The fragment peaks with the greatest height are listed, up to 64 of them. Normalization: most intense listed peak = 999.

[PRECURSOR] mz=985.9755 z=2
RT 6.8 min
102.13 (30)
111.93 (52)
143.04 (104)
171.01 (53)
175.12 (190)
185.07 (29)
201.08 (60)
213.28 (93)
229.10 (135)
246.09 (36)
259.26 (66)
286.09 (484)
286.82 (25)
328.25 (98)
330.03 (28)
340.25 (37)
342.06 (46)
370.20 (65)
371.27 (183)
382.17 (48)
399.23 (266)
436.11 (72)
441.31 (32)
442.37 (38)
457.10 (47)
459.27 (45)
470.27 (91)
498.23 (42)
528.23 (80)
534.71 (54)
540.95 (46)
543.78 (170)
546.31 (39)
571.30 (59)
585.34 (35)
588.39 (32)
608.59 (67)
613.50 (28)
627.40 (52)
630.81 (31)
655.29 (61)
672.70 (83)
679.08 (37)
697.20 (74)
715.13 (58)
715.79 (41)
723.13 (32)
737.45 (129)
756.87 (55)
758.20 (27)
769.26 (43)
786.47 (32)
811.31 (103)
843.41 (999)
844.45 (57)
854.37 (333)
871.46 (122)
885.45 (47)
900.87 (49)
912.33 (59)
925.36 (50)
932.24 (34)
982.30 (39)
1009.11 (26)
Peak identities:
y_1: 175.12
y_3: 459.27
y_4: 588.39
y_7: 871.46
y_10^2+: 543.78
y_12^2+: 672.70
y_13^2+: 737.45
y_15^2+: 843.41
b_2: 171.01
b_3: 286.09
b_4: 399.23
b_5: 498.23
b_6: 627.40
b_8: 885.45
y_3-18: 441.31
y_4-17: 571.30
y_7-17: 854.37
y_8-17: 925.36
a_2: 143.04
a_4: 371.27
a_5: 470.27
Best candidate: AVDLVEEESGAPGEEQRR, very strong
Modifications: none
Formula: C80H131N25O33
Calculated monoisotopic mass: 1969.9341 Da
Precursor error: +1.2 ppm
Cleavages seen: 10 of 17
Measured neutral mass: 1969.936 Da

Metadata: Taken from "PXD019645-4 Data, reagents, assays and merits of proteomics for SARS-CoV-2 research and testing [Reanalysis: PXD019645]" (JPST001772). Cell lysates digested, fractionated, analysed by LC-MS/MS on an Orbitrap Fusion Lumos. Digestion enzyme: trypsin. Acquisition was done on Orbitrap Fusion Lumos. The fragment scans are low resolution (about ±0.5 m/z).